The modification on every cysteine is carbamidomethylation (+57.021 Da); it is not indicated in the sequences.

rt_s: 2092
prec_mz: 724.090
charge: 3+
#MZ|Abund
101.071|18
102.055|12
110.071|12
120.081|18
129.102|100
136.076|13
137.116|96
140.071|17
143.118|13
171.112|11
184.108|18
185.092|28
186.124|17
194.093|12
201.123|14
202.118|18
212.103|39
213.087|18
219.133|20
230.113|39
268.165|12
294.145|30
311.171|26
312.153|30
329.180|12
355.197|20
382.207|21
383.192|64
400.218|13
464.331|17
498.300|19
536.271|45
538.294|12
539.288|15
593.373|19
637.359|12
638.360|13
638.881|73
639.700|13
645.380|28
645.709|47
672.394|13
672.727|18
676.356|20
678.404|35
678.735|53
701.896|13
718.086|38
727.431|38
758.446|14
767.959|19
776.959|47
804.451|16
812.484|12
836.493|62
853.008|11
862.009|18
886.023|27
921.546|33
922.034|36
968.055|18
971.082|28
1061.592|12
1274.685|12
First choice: QTVAVGVIKNVEKKSGGAGKVT, high, 99%
Chemical formula: C94H168N28O30; Theoretical neutral mass: 2169.2481 Da; Share of listed intensity explained: 44%; Source protein: Elongation factor 1-alpha 2 (EEF1A2, Q05639); Protein's organism: Homo sapiens
Explained peaks:
101.071 a1
102.055 y1-H2O
143.118 internal VA-CO
171.112 internal VA
186.124 internal GK
201.123 y2-H2O
202.118 a2
212.103 b2-H2O
213.087 b2-NH3
219.133 y2
230.113 b2
311.171 b3-H2O
312.153 b3-NH3
329.180 b3
382.207 b4-H2O
383.192 b4-NH3
400.218 b4
538.294 b6-H2O
539.288 b6-NH3
637.359 b7-H2O
638.360 b7-NH3
676.356 y8
701.896 y14(2+)
718.086 parent-H2O(3+)
758.446 y15(2+)
804.451 y9
836.493 y17(2+)
886.023 y18(2+)
921.546 y19(2+)
968.055 b20-NH3(2+)
971.082 y20(2+)
1061.592 y11
1274.685 y13

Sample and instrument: Source organism: Homo sapiens. Fragmentation | HCD.